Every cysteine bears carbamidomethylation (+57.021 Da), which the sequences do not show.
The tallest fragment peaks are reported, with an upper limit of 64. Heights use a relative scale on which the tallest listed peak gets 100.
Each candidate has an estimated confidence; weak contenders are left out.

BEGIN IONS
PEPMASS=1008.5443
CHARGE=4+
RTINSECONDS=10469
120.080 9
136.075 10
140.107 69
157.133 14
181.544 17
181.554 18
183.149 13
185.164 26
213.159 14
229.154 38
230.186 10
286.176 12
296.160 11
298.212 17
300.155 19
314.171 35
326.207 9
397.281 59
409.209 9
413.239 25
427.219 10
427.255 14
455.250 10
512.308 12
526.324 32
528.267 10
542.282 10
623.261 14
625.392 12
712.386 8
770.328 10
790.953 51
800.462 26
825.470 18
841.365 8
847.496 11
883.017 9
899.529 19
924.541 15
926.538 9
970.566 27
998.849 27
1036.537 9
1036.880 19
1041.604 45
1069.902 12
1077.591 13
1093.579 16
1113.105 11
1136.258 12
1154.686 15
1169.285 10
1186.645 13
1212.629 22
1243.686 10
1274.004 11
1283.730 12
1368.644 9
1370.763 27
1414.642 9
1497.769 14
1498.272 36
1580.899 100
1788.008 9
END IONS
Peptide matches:
* VLK[Propionyl]EVEAVIPDHCIFASNTSALPISEIAAVSK[Propionyl]RPEK (confidence 90%)
Modifications: propionylation on K3 and propionylation on K32; Elemental formula: C180H296N46O56S; Explained intensity: 71%; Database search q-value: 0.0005; Organism: Homo sapiens; Neutral mass: 4030.148 Da; Residues whose order the peaks leave open: V1-L2, E6-A7, P10-I14, S17-T19, P23-I24, S31-K36
Fragment ions:
m/z 800.462: y6
m/z 899.529: y7 +V
m/z 970.566: y8 +A
m/z 1041.604: y9 +A
m/z 1154.686: y10 +I
m/z 1283.730: y11 +E
m/z 1370.763: y12 +S
m/z 1580.899: y14 +PI
m/z 790.953: y14^2
m/z 847.496: y15^2 +L
m/z 883.017: y16^2 +A
m/z 926.538: y17^2 +S
m/z 1077.591: y20^2 +SNT
m/z 1113.105: y21^2 +A
m/z 1186.645: y22^2 +F
m/z 1497.769: y27^2
m/z 998.849: y27^3
m/z 1036.537: y28^3 +I
m/z 1136.258: y31^3 +EAV
m/z 1169.285: y32^3 +V
m/z 213.159: b2 +VL
m/z 397.281: b3 +K[Propionyl]
m/z 526.324: b4 +E
m/z 625.392: b5 +V
m/z 825.470: b7 +EA
m/z 413.239: b7^2
m/z 924.541: b8 +V
m/z 185.164: a2
m/z 286.176: internal-K[Propionyl]E-CO
m/z 296.160: internal-K[Propionyl]E-H2O
m/z 298.212: internal-LK[Propionyl]
m/z 300.155: internal-VEA
m/z 314.171: internal-K[Propionyl]E
m/z 427.219: internal-PISE
m/z 427.255: internal-LK[Propionyl]E
m/z 542.282: internal-K[Propionyl]EVE
m/z 623.261: internal-PDHCI
m/z 770.328: internal-PDHCIF
m/z 120.080: immonium F
m/z 1036.880: y28^3 M+1
m/z 1498.272: y27^2 M+1

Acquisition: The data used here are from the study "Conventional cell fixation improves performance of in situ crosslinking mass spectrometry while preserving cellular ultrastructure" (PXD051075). The study's record names Escherichia coli and Homo sapiens. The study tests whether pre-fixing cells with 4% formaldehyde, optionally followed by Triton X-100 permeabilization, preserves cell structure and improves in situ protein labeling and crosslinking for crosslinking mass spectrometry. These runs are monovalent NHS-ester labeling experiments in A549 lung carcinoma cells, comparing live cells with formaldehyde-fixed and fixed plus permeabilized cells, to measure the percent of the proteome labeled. The sample: strain: A549; material: cells; treatment: 4% formaldehyde fixation; dose: 1 mM labeling reagent; time: 30 min labeling; medium: Ham's F-12K with 10% FBS. For digestion, trypsin was used. Acquisition details: instrument Orbitrap Eclipse, fragmentation HCD.